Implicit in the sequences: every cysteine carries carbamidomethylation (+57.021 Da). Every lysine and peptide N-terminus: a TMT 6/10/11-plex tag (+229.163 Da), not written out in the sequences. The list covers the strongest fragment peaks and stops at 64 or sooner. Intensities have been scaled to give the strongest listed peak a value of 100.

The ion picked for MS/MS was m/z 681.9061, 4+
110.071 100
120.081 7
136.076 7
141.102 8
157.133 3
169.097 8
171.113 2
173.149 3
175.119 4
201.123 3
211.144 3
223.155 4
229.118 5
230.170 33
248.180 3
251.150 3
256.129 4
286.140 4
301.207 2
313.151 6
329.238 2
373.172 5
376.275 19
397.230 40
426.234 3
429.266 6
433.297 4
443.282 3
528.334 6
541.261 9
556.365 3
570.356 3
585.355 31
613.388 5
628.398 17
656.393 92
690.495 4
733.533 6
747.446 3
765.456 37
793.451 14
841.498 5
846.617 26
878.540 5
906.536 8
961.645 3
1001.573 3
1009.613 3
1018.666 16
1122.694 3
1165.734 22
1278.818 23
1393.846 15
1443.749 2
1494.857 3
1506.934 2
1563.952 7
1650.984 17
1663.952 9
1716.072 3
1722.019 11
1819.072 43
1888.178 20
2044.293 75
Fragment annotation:
| m/z | ion |
|---|---|
| 376.275 | y1 |
| 733.533 | y2 |
| 846.617 | y3 |
| 961.645 | y4 |
| 1018.666 | y5 |
| 1165.734 | y6 |
| 1278.818 | y7 |
| 1393.846 | y8 |
| 1506.934 | y9 |
| 1563.952 | y10 |
| 1650.984 | y11 |
| 1722.019 | y12 |
| 1819.072 | y13 |
| 301.207 | b1 |
| 429.266 | b3 |
| 528.334 | b4 |
| 585.355 | b5 |
| 656.393 | b6 |
| 793.451 | b7 |
| 397.230 | b7 2+ |
| 906.536 | b8 |
| 628.398 | a6 |
| 765.456 | a7 |
| 878.540 | a8 |
| 141.102 | internal-PA-CO |
| 169.097 | internal-PA |
| 171.113 | internal-AV |
| 201.123 | internal-LD-CO |
| 211.144 | internal-LP |
| 223.155 | internal-HL-CO |
| 229.118 | internal-LD |
| 251.150 | internal-HL |
| 256.129 | internal-PAS |
| 286.140 | internal-GLD |
| 313.151 | internal-PASG |
| 373.172 | internal-SGLD |
| 426.234 | internal-PASGL |
| 541.261 | internal-PASGLD |
| 110.071 | immonium H |
| 120.081 | immonium F |
| 230.170 | intact tag |
Best hit: AGAVGAHLPASGLDIFGDLKK
Probability: 0.99
Modified residues: only the fixed ones
Explained intensity: 80%
Backbone bonds with an ion: 19 of 20
Species: Homo sapiens

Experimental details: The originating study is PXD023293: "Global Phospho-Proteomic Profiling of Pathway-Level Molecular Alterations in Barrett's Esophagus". The sample originates from Homo sapiens. Conditions of this sample: material: esophageal biopsy; multiplexed: Barrett's esophagus, paired adjacent normal and non-Barrett's control biopsies. Proteins were digested with trypsin. The instrument used was Q Exactive HF-X. Where isotope peaks gave a fragment's charge, it was converted to its singly charged m/z.